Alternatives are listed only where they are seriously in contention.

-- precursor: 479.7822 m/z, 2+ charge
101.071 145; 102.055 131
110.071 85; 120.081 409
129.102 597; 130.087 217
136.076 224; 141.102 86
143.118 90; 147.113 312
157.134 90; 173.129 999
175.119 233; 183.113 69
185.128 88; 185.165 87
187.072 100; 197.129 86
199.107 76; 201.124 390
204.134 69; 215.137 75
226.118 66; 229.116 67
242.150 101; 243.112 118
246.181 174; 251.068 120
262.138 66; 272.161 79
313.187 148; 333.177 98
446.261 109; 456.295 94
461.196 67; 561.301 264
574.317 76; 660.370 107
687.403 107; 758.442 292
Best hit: SLALQLADK (0.99)
Modified residues: none | Calculated monoisotopic mass: 957.5495 Da | Backbone bonds with an ion: 7 of 8 | Species: Chlorella vulgaris | Observed mass: 957.550 Da | Stretches of unproven order: S1-L2
Peak identities:
101.071 145 (imm. Q); 102.055 131 (none)
110.071 85 (none); 120.081 409 (none)
129.102 597 (y1-H2O); 130.087 217 (y1-NH3)
136.076 224 (none); 141.102 86 (none)
143.118 90 (none); 147.113 312 (y1)
157.134 90 (int(LA-CO)); 173.129 999 (a2)
175.119 233 (none); 183.113 69 (b2-H2O)
185.128 88 (int(LA)); 185.165 87 (none)
187.072 100 (int(AD)); 197.129 86 (none)
199.107 76 (none); 201.124 390 (b2)
204.134 69 (none); 215.137 75 (none)
226.118 66 (none); 229.116 67 (none)
242.150 101 (int(LQ)); 243.112 118 (none)
246.181 174 (none); 251.068 120 (none)
262.138 66 (y2); 272.161 79 (b3)
313.187 148 (int(ALQ)); 333.177 98 (y3)
446.261 109 (y4); 456.295 94 (none)
461.196 67 (none); 561.301 264 (none)
574.317 76 (y5); 660.370 107 (none)
687.403 107 (y6); 758.442 292 (y7)

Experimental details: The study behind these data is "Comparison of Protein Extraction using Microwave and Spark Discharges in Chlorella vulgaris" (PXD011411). Derived from Chlorella vulgaris. The digesting enzyme was trypsin. Peptides were fragmented with HCD and the spectra were recorded on Q Exactive.